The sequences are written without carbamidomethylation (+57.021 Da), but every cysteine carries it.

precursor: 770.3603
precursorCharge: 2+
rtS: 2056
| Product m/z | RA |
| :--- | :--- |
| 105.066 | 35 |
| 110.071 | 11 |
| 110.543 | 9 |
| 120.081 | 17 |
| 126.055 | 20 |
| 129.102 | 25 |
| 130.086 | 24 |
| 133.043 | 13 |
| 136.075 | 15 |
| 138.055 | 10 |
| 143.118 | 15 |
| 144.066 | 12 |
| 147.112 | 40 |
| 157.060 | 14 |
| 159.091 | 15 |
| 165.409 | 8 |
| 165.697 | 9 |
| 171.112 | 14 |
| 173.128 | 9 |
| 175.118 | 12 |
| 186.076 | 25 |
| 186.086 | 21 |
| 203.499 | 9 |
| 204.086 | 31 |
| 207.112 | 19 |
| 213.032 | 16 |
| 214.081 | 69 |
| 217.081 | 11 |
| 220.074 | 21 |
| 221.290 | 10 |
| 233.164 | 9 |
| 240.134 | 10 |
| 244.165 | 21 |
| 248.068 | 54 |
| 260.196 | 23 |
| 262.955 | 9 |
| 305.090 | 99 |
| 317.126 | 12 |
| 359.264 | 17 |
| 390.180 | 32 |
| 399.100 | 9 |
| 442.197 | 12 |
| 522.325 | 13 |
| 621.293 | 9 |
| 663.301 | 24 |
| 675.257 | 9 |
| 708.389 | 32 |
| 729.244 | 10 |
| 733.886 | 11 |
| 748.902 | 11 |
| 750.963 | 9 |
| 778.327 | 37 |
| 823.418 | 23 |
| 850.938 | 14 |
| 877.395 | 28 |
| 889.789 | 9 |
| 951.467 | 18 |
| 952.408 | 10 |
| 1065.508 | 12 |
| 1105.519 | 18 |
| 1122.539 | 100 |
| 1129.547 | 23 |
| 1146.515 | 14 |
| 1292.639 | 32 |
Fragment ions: 129.102 y1-H2O | 130.086 y1-NH3 | 133.043 immonium C(cam) | 136.075 immonium Y | 143.118 internal-GI-CO | 147.112 y1 | 171.112 internal-GI | 220.074 a2 | 248.068 b2 | 260.196 y2 | 305.090 b3 | 359.264 y3 | 522.325 y4 | 708.389 y6 | 823.418 y7 | 951.467 y8 | 1065.508 y9 | 1105.519 y10-NH3 | 1122.539 y10 | 1292.639 y12
Candidates:
1) SCGIGNQDGEYVIK: high
Elemental formula: C64H102N18O24S
Theoretical neutral mass: 1538.7035 Da
Error: +1.6 ppm
Measured neutral mass: 1538.706 Da

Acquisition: Species of origin: Actinia fragacea. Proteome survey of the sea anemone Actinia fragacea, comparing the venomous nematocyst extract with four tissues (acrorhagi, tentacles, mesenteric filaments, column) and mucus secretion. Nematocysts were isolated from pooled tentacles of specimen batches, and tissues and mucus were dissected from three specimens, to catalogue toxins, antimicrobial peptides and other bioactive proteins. Conditions of this sample: extract: SDT buffer protein extract, trypsin digest. Digestion protease: trypsin. Spectra were acquired on Q Exactive HF.